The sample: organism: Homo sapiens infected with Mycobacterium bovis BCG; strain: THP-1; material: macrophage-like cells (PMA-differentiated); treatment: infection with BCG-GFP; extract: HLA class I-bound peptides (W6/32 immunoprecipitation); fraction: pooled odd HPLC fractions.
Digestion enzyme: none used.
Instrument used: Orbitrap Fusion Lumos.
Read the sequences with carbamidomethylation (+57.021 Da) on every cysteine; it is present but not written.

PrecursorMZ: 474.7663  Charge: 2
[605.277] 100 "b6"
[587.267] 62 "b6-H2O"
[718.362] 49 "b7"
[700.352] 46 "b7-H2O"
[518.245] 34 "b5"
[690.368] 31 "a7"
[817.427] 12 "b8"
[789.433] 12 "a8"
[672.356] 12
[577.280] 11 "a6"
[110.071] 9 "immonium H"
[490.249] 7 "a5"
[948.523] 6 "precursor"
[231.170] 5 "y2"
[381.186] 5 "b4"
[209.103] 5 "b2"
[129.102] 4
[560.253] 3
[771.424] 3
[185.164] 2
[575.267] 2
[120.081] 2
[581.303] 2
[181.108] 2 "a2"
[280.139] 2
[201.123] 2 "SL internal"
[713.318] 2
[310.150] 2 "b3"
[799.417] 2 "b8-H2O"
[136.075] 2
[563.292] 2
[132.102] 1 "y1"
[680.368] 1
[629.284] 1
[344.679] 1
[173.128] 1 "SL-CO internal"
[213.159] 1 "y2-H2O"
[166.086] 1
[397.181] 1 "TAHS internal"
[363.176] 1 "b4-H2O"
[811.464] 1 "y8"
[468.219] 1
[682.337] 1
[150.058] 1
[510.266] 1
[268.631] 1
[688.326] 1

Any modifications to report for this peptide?
No modifications to list.

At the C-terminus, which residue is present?
L/I = leucine or isoleucine.

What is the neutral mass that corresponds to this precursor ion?
Using (m/z − 1.00728) × 2, the mass is 947.518 Da.

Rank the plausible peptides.
HATAHSLVL
Confidence: very strong

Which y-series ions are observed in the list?
y1, y2 and y8.